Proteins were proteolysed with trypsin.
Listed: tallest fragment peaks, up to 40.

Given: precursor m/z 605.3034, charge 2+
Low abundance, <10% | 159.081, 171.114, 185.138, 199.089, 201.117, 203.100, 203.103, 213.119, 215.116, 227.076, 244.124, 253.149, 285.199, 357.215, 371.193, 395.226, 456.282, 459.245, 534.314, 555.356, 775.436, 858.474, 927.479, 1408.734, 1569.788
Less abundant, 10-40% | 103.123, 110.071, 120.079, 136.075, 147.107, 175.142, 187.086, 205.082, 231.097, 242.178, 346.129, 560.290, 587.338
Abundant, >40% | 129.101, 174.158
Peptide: LKDVVGYTEDA [85%]
Theoretical neutral mass: 1208.5925 Da | Error: -0.2 ppm | Explained intensity: 11% | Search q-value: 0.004 | Neutral mass: 1208.592 Da | Cleavage: one end was not made by the enzyme | Order taken from the database: L1-D3, G6-Y7, T8-E9, D10-A11
Matched peaks:
imm(Y): 136.075
y(2)+: 205.082
b(3)+: 357.215
b(4)+: 456.282
b(5)+: 555.356
b(7)+: 775.436
b(8)-H2O+: 858.474